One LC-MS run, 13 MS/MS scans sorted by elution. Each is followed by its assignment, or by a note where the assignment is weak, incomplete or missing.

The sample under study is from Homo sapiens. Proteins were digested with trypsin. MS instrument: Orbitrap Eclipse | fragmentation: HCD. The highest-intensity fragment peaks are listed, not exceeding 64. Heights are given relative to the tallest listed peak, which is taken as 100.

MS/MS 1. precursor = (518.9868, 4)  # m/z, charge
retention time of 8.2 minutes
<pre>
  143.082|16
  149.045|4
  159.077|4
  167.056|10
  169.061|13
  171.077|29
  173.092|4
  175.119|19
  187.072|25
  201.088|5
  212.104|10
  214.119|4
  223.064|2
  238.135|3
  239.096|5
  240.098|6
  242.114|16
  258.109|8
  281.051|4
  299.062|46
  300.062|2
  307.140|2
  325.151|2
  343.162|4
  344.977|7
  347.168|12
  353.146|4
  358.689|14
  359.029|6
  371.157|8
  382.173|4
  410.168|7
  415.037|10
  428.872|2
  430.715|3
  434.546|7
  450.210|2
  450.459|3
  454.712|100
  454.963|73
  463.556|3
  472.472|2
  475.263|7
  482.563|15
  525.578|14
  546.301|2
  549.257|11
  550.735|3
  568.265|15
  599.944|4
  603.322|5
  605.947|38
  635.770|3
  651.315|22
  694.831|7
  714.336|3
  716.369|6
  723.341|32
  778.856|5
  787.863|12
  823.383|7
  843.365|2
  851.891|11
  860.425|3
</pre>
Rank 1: EGAP[Oxidation]GAEGSP[Oxidation]GRDGSP[Oxidation]GAKGDR [0.75]; alternatively something unlisted [0.25]
Peak assignments: 143.08 = int(P[Oxidation]G-CO); 159.08 = a2; 169.06 = b2-H2O; 171.08 = int(P[Oxidation]G); 173.09 = int(AE-CO); 175.12 = y1; 187.07 = b2; 201.09 = int(AE); 238.14 = y4++; 240.10 = b3-H2O; 242.11 = int(GAP[Oxidation]); 258.11 = b3; 343.16 = a4; 347.17 = y3; 353.15 = b4-H2O; 358.69 = y7++; 371.16 = b4; 410.17 = b5-H2O; 430.72 = y9++; 434.55 = y13+++; 454.71 = y19++++; 454.96 = y19++++ isotope; 463.56 = y14+++; 472.47 = y20++++; 475.26 = y4; 482.56 = y15+++; 525.58 = y16+++; 546.30 = y5; 549.26 = y17+++; 568.27 = y18+++; 603.32 = y6; 605.95 = y19+++; 635.77 = b14++; 651.32 = y13++; 694.83 = y14++; 714.34 = y15-H2O++; 716.37 = y7; 723.34 = y15++; 778.86 = y16-H2O++; 787.86 = y16++; 823.38 = y17++; 851.89 = y18++; 860.43 = y9

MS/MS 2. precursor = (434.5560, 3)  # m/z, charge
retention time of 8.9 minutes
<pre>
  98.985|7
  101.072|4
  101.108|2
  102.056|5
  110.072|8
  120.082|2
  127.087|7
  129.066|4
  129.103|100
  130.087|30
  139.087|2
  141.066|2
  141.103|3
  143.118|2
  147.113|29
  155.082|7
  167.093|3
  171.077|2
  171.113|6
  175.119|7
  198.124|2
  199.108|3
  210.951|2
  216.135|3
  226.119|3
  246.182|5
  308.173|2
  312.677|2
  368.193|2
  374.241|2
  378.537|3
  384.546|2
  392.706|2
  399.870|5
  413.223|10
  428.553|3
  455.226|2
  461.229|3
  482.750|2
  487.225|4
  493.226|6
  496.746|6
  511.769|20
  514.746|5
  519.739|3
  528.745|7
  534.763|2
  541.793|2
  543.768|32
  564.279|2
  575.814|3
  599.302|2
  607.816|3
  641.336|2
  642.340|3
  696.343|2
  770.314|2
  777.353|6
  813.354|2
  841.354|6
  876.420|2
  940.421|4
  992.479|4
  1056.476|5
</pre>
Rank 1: SKLH[Carbamidomethyl]EM[Oxidation]EGAVK [0.60]; alternatively SKLHEM[Oxidation]E[Carbamidomethyl]GAVK [0.05]; alternatively SKLHE[Carbamidomethyl]M[Oxidation]EGAVK [0.05]; alternatively something unlisted [0.30]
Positional isomers that this scan does not fully resolve.
Peak assignments (top candidate): 101.11 = Imm-K; 102.06 = Imm-E; 110.07 = Imm-H; 129.10 = y1-H2O; 130.09 = y1-NH3; 147.11 = y1; 198.12 = b2-H2O; 199.11 = b2-NH3; 216.14 = b2; 246.18 = y2; 374.24 = y4; 413.22 = precursor-CH4SO+++; 428.55 = precursor-H2O+++; 455.23 = y8-CH4SO++; 487.23 = y8++; 493.23 = b8++; 511.77 = y9-CH4SO++; 519.74 = b9-H2O++; 528.75 = b9++; 534.76 = y9-H2O++; 543.77 = y9++; 575.81 = y10-CH4SO++; 599.30 = y10-NH3++; 607.82 = y10++; 992.48 = b9-CH4SO; 1056.48 = b9

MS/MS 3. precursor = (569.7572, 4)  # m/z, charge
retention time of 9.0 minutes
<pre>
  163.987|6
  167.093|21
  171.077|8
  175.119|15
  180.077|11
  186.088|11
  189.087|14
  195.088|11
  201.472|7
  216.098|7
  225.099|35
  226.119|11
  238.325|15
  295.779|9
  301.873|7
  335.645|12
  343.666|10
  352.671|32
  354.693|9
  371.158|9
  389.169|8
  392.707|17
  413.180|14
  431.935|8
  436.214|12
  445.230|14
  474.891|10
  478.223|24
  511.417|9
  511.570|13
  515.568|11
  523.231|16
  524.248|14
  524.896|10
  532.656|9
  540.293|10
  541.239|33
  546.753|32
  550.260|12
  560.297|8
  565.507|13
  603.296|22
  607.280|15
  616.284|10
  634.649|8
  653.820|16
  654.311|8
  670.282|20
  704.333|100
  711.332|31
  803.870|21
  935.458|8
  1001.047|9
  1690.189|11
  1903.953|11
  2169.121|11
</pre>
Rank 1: HSTSQEGQDTIHGH[Carbamidomethyl]PGSSSGGR [0.70]; alternatively HSTSQEGQDTIH[Carbamidomethyl]GHPGSSSGGR [0.05]; alternatively something unlisted [0.25]
Positional isomers that this scan does not fully resolve.
Peak assignments (top candidate): 167.09 = int(HG-CO); 171.08 = int(ST-H2O); 175.12 = y1; 186.09 = int(GQ); 189.09 = int(ST); 195.09 = int(HG); 216.10 = int(SQ); 225.10 = b2; 335.65 = b6++; 343.67 = y8-H2O++; 352.67 = y8++; 389.17 = int(HGH[Carbamidomethyl]); 413.18 = b4; 436.21 = y13+++; 478.22 = y10++; 523.23 = b5-H2O; 524.90 = b14+++; 541.24 = b5; 546.75 = y11++; 550.26 = y6; 565.51 = precursor-NH3++++; 603.30 = y12++; 607.28 = y7; 653.82 = y13++; 670.28 = b6; 704.33 = y8; 711.33 = y14++; 803.87 = y16++

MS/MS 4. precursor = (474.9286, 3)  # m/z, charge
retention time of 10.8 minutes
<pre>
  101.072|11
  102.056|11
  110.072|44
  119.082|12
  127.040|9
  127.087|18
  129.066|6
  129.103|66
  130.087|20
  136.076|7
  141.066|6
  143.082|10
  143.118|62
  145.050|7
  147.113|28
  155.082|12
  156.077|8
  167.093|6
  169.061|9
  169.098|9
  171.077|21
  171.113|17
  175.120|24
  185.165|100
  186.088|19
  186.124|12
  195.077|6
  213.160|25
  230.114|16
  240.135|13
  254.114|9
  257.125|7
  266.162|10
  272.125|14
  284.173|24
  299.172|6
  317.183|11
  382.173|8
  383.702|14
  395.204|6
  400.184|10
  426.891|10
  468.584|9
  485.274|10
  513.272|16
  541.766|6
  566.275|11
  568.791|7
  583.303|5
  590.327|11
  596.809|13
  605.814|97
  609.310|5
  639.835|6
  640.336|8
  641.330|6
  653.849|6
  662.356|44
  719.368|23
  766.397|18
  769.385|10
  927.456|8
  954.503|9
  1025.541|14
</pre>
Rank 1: VLGQAK[Carbamidomethyl]QEVEHK [0.75]; alternatively something unlisted [0.25]
Peak assignments: 101.07 = Imm-Q; 102.06 = Imm-E; 110.07 = Imm-H; 129.10 = y1-H2O; 130.09 = y1-NH3; 143.12 = int(LG-CO); 147.11 = y1; 171.11 = int(LG); 185.17 = a2; 186.09 = int(GQ); 213.16 = b2; 257.13 = int(GQA); 266.16 = y2-H2O; 284.17 = y2; 299.17 = int(LGQ); 395.20 = y3-H2O; 513.27 = y8++; 568.79 = y9-NH3++; 596.81 = y10-H2O++; 605.81 = y10++; 641.33 = y5; 653.85 = y11-NH3++; 662.36 = y11++; 769.39 = y6; 954.50 = y7; 1025.54 = y8

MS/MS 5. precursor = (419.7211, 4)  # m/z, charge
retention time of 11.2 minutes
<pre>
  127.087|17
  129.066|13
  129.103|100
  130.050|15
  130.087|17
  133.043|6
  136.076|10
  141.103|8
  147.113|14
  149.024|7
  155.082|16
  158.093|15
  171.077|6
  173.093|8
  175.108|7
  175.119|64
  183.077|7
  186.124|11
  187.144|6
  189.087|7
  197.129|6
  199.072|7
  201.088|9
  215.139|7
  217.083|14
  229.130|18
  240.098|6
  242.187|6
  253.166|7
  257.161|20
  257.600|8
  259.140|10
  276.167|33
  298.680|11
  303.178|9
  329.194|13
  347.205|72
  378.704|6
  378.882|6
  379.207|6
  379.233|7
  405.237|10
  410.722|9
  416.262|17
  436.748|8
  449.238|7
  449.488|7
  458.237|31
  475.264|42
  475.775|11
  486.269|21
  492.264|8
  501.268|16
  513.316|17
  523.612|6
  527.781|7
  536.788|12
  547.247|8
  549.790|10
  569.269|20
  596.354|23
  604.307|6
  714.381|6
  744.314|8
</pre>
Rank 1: [Carbamidomethyl]-TKKQELSEAEQATR [0.30]; alternatively TK[Carbamidomethyl]KQELSEAEQATR [0.20]; alternatively TKK[Carbamidomethyl]QELSEAEQATR [0.20]; alternatively something unlisted [0.30]
Positional isomers that this scan does not fully resolve.
Peak assignments (top candidate): 158.09 = y1-NH3; 175.12 = y1; 229.13 = y4-H2O++; 259.14 = y2-NH3; 276.17 = y2; 329.19 = y3-H2O; 347.21 = y3; 436.75 = b7++; 458.24 = y4-NH3; 475.26 = y4; 492.26 = b8-H2O++; 501.27 = b8++; 527.78 = b9-H2O++; 536.79 = b9++; 604.31 = y5

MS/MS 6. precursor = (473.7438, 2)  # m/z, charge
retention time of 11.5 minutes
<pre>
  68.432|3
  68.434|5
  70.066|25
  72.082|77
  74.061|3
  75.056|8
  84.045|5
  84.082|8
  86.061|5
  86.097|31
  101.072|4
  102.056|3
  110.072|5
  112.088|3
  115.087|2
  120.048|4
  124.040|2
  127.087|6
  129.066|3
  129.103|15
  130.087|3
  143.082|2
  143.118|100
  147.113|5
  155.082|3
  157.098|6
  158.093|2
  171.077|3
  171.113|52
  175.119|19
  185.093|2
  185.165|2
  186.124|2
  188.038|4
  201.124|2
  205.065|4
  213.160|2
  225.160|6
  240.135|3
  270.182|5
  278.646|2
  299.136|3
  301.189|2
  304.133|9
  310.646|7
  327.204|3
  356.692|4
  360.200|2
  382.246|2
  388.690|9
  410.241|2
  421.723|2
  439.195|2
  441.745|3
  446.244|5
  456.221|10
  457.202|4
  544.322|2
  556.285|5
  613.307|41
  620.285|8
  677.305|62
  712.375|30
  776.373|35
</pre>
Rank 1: GIVGM[Dioxidation]PGQR [0.90]
Intensity explained: 69%
Residues whose order the peaks leave open: G1-I2, M5-P6, G7-Q8
Peak assignments: 70.07 = Imm-P; 72.08 = Imm-V; 84.05 = Imm-Q-NH3; 86.10 = Imm-L/I; 101.07 = Imm-Q; 112.09 = Imm-R-NH3; 127.09 = int(PG-CO); 129.10 = int(VG-CO); 143.12 = a2; 155.08 = int(PG); 157.10 = int(VG); 158.09 = y1-NH3; 171.11 = b2; 175.12 = y1; 185.17 = int(IV-CO); 213.16 = int(IV); 270.18 = b3; 310.65 = y5++; 327.20 = b4; 360.20 = y3; 388.69 = y7++; 620.29 = y5; 677.31 = y6; 776.37 = y7

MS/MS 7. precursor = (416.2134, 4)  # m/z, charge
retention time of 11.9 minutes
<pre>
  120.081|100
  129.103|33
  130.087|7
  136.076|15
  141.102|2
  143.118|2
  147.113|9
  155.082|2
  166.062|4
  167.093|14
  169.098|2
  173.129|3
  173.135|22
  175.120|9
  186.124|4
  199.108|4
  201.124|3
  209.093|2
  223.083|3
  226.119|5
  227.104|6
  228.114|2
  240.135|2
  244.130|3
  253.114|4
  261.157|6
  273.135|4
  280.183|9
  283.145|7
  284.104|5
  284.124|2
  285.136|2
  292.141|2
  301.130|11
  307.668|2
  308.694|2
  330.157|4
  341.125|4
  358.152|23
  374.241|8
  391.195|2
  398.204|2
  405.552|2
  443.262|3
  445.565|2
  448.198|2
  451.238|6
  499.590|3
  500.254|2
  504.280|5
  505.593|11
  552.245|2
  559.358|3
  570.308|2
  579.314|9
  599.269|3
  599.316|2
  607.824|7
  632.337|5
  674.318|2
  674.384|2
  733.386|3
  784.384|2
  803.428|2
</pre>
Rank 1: FYHPEK[Carbamidomethyl]EDGKLNK [0.50]; alternatively FYH[Carbamidomethyl]PEKEDGKLNK [0.10]; alternatively FYHPE[Carbamidomethyl]KEDGKLNK [0.05]; alternatively [Carbamidomethyl]-FYHPEKEDGKLNK [0.05]; alternatively something unlisted [0.30]
Positional isomers that this scan does not fully resolve.
Peak assignments (top candidate): 120.08 = Imm-F; 129.10 = y1-H2O; 130.09 = y1-NH3; 136.08 = Imm-Y; 147.11 = y1; 186.12 = int(GK); 199.11 = int(PE-CO); 209.09 = int(PE-H2O); 227.10 = int(PE); 244.13 = y2-NH3; 261.16 = y2; 273.14 = int(YH-CO); 280.18 = y5++; 283.15 = a2; 301.13 = int(YH); 330.16 = b7+++; 374.24 = y3; 405.55 = y10+++; 448.20 = b3; 451.24 = y11+++; 505.59 = y12+++; 552.25 = b8++; 559.36 = y5; 599.32 = y10-NH3++; 607.82 = y10++; 674.38 = y6; 803.43 = y7

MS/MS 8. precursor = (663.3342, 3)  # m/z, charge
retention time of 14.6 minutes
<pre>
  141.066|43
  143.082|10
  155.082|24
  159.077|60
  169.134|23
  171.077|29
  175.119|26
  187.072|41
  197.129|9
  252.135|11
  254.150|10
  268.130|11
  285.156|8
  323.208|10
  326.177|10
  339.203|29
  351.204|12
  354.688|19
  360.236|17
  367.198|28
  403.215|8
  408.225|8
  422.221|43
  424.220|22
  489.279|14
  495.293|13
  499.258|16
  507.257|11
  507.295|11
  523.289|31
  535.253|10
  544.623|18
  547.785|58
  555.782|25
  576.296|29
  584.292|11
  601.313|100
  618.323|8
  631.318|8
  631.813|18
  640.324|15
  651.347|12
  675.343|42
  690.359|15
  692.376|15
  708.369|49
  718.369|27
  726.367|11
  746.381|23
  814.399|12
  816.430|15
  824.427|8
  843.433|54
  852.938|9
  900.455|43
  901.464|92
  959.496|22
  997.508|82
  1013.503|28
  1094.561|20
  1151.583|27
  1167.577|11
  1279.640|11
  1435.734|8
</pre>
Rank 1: GEP[Oxidation]GPVGVQGPPGPAGEEGKR [0.50]; alternatively GEPGP[Oxidation]VGVQGPPGPAGEEGKR [0.20]; alternatively something unlisted [0.30]
Positional isomers that this scan does not fully resolve.
Peak assignments (top candidate): 143.08 = int(P[Oxidation]G-CO); 155.08 = int(GP); 159.08 = a2; 169.13 = int(PV-CO); 171.08 = int(P[Oxidation]G); 175.12 = y1; 187.07 = b2; 197.13 = int(PV); 252.14 = int(GPP); 254.15 = int(GPV); 268.13 = int(P[Oxidation]GP); 285.16 = int(GVQ); 360.24 = y3; 367.20 = int(P[Oxidation]GPV); 422.22 = y8++; 424.22 = int(P[Oxidation]GPVG); 489.28 = y4; 499.26 = y10++; 523.29 = int(P[Oxidation]GPVGV); 535.25 = b6-H2O; 547.79 = y11++; 576.30 = y12++; 601.31 = y19+++; 618.32 = y5; 631.32 = y13-H2O++; 631.81 = y13-NH3++; 640.32 = y13++; 675.34 = y6; 718.37 = y15++; 746.38 = y7; 816.43 = y17++; 843.43 = y8; 900.46 = y9; 901.46 = y19++; 997.51 = y10; 1094.56 = y11; 1151.58 = y12; 1279.64 = y13; 1435.73 = y15

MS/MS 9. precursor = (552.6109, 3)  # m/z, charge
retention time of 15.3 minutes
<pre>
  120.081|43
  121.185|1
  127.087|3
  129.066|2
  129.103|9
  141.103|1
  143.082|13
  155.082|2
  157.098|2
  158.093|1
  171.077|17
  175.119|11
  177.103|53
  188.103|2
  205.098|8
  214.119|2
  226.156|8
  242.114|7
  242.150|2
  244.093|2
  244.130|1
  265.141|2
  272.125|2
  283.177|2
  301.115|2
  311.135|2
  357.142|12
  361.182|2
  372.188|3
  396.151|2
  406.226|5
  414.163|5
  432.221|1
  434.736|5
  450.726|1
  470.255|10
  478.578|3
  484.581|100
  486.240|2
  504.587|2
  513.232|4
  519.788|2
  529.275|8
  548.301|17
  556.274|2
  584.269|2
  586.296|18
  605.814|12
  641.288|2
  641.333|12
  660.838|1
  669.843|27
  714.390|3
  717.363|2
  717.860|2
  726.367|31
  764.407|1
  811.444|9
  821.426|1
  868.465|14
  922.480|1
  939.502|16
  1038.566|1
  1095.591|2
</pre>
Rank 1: GFP[Oxidation]GADGVAGPKGPAGER [0.90]
Intensity explained: 94%
Residues whose order the peaks leave open: G1-F2, G16-E17
Peak assignments: 120.08 = Imm-F; 127.09 = int(GP-CO); 129.07 = int(GA); 129.10 = int(GV-CO); 143.08 = int(P[Oxidation]G-CO); 155.08 = int(GP); 157.10 = int(GV); 158.09 = y1-NH3; 171.08 = int(P[Oxidation]G); 175.12 = y1; 177.10 = a2; 205.10 = b2; 226.16 = int(PK); 242.11 = int(P[Oxidation]GA); 244.09 = int(GAD); 265.14 = y5++; 272.13 = int(DGV); 283.18 = int(GPK); 301.12 = int(GADG); 357.14 = int(P[Oxidation]GAD); 361.18 = y3; 406.23 = y8++; 414.16 = int(P[Oxidation]GADG); 432.22 = y4; 434.74 = y9++; 470.26 = y10++; 484.58 = y16+++; 513.23 = int(P[Oxidation]GADGV); 519.79 = y11++; 529.28 = y5; 548.30 = y12++; 586.30 = y6; 605.81 = y13++; 641.33 = y14++; 660.84 = y15-H2O++; 669.84 = y15++; 714.39 = y7; 717.36 = y16-H2O++; 717.86 = y16-NH3++; 726.37 = y16++; 811.44 = y8; 868.47 = y9; 922.48 = y10-NH3; 939.50 = y10; 1038.57 = y11; 1095.59 = y12

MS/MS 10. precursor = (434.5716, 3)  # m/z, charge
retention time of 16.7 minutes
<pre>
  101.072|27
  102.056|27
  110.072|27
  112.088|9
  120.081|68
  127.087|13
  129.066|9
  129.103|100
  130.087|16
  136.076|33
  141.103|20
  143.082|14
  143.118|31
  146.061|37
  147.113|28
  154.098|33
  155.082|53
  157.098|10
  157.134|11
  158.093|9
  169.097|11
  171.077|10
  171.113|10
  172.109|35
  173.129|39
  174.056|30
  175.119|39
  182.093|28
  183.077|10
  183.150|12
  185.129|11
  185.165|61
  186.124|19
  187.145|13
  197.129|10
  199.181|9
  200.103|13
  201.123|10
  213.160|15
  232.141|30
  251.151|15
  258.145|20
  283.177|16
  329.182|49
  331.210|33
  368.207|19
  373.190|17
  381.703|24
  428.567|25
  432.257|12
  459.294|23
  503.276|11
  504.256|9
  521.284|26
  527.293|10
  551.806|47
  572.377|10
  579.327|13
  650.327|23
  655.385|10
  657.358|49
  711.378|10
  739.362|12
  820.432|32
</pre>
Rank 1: QAPGKGLEW[Trp->Kynurenin]VGR [0.90]
Intensity explained: 31%
Residues whose order the peaks leave open: Q1-A2, G4-K5, G6-L7
Peak assignments: 101.07 = a1; 102.06 = Imm-E; 112.09 = Imm-R-NH3; 158.09 = y1-NH3; 172.11 = a2; 175.12 = y1; 182.09 = b2-H2O; 183.08 = b2-NH3; 200.10 = b2; 232.14 = y2; 283.18 = int(PGK); 331.21 = y3; 368.21 = y10+++; 428.57 = precursor-H2O+++; 503.28 = y9++; 504.26 = y4-NH3; 521.28 = y4; 551.81 = y10++; 650.33 = y5; 820.43 = y7

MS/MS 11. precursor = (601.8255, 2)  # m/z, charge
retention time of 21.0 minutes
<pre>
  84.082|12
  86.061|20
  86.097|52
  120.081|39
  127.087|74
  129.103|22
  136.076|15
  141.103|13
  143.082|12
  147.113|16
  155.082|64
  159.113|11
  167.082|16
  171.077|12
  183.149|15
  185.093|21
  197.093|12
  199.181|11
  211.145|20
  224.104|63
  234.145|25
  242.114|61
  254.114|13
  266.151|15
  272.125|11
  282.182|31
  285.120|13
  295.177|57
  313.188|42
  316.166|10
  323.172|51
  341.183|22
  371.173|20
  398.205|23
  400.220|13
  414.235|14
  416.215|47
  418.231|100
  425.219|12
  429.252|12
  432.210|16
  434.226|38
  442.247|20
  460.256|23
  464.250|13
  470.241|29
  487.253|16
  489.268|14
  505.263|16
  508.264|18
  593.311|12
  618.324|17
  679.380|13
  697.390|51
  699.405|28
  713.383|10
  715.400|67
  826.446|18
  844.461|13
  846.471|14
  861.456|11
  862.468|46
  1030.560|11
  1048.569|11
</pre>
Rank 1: GPSVFPLAP[Oxidation]SSK [0.35]; alternatively GPSVFP[Oxidation]LAPSSK [0.35]; alternatively something unlisted [0.30]
Positional isomers that this scan does not fully resolve.
Peak assignments (top candidate): 84.08 = Imm-K-NH3; 86.10 = Imm-L/I; 120.08 = Imm-F; 127.09 = a2; 129.10 = y1-H2O; 147.11 = y1; 155.08 = b2; 167.08 = int(PS-H2O); 183.15 = int(PL-CO); 185.09 = int(PS); 211.15 = int(PL); 224.10 = b3-H2O; 234.15 = y2; 242.11 = b3; 254.11 = int(AP[Oxidation]S-H2O); 272.13 = int(AP[Oxidation]S); 282.18 = int(PLA); 313.19 = a4; 323.17 = b4-H2O; 341.18 = b4; 416.22 = y4-H2O; 429.25 = int(FPLA); 434.23 = y4; 470.24 = b5-H2O; 487.25 = y5-H2O; 505.26 = y5; 593.31 = precursor-NH3++; 697.39 = y7-H2O; 715.40 = y7; 844.46 = y8-H2O; 862.47 = y8; 1030.56 = y10-H2O; 1048.57 = y10

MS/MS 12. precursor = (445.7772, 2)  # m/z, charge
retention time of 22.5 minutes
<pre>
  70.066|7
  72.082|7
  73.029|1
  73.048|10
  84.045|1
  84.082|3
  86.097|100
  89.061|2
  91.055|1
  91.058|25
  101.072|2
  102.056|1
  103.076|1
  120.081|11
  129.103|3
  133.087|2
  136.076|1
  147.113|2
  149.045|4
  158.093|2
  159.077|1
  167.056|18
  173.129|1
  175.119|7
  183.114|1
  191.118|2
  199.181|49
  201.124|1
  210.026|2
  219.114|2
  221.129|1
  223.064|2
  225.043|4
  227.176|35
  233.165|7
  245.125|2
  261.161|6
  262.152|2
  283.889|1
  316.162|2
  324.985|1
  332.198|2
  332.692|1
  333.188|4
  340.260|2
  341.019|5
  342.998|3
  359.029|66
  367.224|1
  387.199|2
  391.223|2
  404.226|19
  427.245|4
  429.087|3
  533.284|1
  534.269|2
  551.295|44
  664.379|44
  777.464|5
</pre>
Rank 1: ILLSW[Trp->Kynurenin]VR [0.80]; alternatively something unlisted [0.20]
Peak assignments: 72.08 = Imm-V; 86.10 = Imm-L/I; 158.09 = y1-NH3; 173.13 = int(LS-CO); 175.12 = y1; 183.11 = int(LS-H2O); 199.18 = a2; 201.12 = int(LS); 227.18 = b2; 332.69 = y5++; 340.26 = b3; 533.28 = y4-H2O; 534.27 = y4-NH3; 551.30 = y4; 664.38 = y5; 777.46 = y6

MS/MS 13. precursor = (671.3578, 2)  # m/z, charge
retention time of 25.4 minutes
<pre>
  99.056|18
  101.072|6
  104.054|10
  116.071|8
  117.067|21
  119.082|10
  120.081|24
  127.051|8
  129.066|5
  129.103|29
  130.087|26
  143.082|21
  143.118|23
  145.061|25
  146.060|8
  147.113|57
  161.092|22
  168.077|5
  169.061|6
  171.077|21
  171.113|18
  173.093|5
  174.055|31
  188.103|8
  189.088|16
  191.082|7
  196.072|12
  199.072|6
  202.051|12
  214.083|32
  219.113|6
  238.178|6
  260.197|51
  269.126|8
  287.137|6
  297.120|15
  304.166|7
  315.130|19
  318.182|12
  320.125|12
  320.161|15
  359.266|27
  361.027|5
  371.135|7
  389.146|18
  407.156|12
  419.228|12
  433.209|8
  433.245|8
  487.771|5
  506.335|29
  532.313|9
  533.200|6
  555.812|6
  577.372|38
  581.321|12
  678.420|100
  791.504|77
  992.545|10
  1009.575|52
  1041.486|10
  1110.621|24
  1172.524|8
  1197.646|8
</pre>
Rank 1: GSSTW[Dioxidation]LTAFVLK [0.90]
Intensity explained: 73%
Residues whose order the peaks leave open: G1-S2
Peak assignments: 117.07 = a2; 120.08 = Imm-F; 127.05 = b2-H2O; 129.10 = y1-H2O; 130.09 = y1-NH3; 145.06 = b2; 147.11 = y1; 161.09 = int(ST-CO); 171.08 = int(ST-H2O); 173.09 = int(TA); 189.09 = int(ST); 214.08 = b3-H2O; 219.11 = int(AF); 260.20 = y2; 315.13 = b4-H2O; 318.18 = int(AFV); 320.13 = int(TW[Dioxidation]); 320.16 = int(TAF); 359.27 = y3; 389.15 = int(STW[Dioxidation]-H2O); 407.16 = int(STW[Dioxidation]); 419.23 = int(TAFV); 433.21 = int(TW[Dioxidation]L); 433.25 = int(LTAF); 506.34 = y4; 533.20 = b5-H2O; 555.81 = y9++; 577.37 = y5; 678.42 = y6; 791.50 = y7; 992.55 = y8-NH3; 1009.58 = y8; 1110.62 = y9; 1197.65 = y10